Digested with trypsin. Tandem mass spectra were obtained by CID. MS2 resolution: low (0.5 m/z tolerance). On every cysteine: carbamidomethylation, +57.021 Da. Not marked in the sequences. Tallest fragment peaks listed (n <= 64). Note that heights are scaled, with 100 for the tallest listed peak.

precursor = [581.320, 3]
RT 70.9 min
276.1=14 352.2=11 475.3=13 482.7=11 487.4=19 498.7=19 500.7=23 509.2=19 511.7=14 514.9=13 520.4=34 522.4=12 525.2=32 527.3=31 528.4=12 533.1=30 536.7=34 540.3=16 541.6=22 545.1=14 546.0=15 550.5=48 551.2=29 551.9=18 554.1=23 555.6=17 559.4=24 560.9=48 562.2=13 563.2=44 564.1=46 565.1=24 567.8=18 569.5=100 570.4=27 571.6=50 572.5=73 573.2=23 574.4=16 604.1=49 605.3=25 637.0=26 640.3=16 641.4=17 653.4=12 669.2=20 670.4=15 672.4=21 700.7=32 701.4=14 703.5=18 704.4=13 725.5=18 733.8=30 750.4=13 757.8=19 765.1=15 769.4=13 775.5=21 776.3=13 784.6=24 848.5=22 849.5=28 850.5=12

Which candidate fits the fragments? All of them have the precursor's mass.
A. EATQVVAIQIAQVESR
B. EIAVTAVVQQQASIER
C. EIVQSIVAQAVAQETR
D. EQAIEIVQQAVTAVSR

Candidate C, EIVQSIVAQAVAQETR. The matched b and y ions number 1 for A, 3 for B, 12 for C and 4 for D.

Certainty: 99%
Matched peaks: {"y5": 604.1, "b11-H2O++": 560.9, "b10++": 520.4, "y10++": 536.7, "y13++": 700.7, "y4": 533.1, "y12++": 637.0, "y5 iso1": 605.3, "b15++": 784.6, "y9++": 487.4, "y6": 703.5, "y2": 276.1, "b7": 769.4, "y14++": 750.4}